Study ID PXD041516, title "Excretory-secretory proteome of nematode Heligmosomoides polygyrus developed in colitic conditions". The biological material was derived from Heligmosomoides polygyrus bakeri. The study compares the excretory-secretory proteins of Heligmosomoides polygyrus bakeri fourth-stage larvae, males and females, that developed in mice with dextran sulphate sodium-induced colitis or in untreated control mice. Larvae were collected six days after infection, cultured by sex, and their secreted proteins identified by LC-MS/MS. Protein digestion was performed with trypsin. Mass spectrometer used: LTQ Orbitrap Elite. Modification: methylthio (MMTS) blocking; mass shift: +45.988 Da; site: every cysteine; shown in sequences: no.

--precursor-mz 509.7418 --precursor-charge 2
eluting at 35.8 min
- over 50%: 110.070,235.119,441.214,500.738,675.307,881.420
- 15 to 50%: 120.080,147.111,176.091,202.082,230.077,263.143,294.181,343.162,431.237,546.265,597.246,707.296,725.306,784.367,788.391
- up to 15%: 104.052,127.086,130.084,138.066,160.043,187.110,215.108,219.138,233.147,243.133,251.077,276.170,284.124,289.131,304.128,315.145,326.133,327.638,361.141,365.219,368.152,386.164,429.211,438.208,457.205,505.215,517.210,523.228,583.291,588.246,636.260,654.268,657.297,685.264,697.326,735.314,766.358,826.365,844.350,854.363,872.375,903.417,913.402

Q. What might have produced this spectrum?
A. HPSNSMAFK [99%]

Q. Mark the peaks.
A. y1 (147.111), y2 (294.181), y3 (365.219), y5 (583.291), y7 (784.367), y8 (881.420), y8++ (441.214), b2 (235.119), b5 (523.228), b6 (654.268), b6++ (327.638), b7 (725.306), b8 (872.375), y2-H2O (276.170), y7-H2O (766.358), b5-H2O (505.215), b6-H2O (636.260), b7-H2O (707.296), b8-H2O (854.363), p-H2O++ (500.738), int SN (202.082), int PSNSM (517.210), int PSNSMA (588.246), M immonium (104.052), H immonium (110.070), F immonium (120.080)

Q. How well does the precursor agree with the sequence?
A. The error is -1.1 ppm relative to the theoretical m/z of 509.7424.

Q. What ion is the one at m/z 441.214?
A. m/z 441.214 is identified as y8++, representing the last 8 residues (PSNSMAFK), charge 2+.

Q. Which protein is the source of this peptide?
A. Zinc metalloproteinase (HPBE_LOCUS25469, A0A183GS00), residues 420 to 428.

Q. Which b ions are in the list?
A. b2, b5, b6, b7 and b8.